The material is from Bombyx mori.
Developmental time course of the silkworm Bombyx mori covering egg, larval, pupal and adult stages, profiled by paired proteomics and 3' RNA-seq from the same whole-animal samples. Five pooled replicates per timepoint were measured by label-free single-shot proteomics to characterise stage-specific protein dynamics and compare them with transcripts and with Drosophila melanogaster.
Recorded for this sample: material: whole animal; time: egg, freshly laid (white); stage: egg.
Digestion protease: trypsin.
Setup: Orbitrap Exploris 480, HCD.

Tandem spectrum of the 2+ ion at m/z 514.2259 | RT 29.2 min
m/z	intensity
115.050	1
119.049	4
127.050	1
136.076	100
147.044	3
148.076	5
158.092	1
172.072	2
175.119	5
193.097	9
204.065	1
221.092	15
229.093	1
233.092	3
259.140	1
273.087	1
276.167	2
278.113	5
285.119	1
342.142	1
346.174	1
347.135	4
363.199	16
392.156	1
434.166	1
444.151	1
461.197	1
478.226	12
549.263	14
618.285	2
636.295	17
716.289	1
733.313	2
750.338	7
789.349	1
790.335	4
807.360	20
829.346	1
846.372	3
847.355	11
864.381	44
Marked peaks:
| m/z | ion |
|---|---|
| 175.119 | y1 |
| 276.167 | y2 |
| 363.199 | y3 |
| 478.226 | y4 |
| 549.263 | y5 |
| 636.295 | y6 |
| 750.338 | y7 |
| 807.360 | y8 |
| 864.381 | y9 |
| 221.092 | b2 |
| 278.113 | b3 |
| 392.156 | b4 |
| 158.092 | y1-NH3 |
| 259.140 | y2-NH3 |
| 346.174 | y3-NH3 |
| 461.197 | y4-NH3 |
| 618.285 | y6-H2O |
| 733.313 | y7-NH3 |
| 789.349 | y8-H2O |
| 790.335 | y8-NH3 |
| 846.372 | y9-H2O |
| 847.355 | y9-NH3 |
| 193.097 | a2 |
| 115.050 | GG internal |
| 172.072 | GN internal |
| 229.093 | GGN internal |
| 136.076 | imm(Y) |
Peptide matches:
1) YGGNSADSTR 0.99
Calculated mass: 1026.4367 Da
Precursor mass error: +0.6 ppm
Share of listed intensity explained: 91%
Bond coverage: 9 of 9
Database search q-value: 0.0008
Cleavage: one end was not made by the enzyme
Order taken from the database: none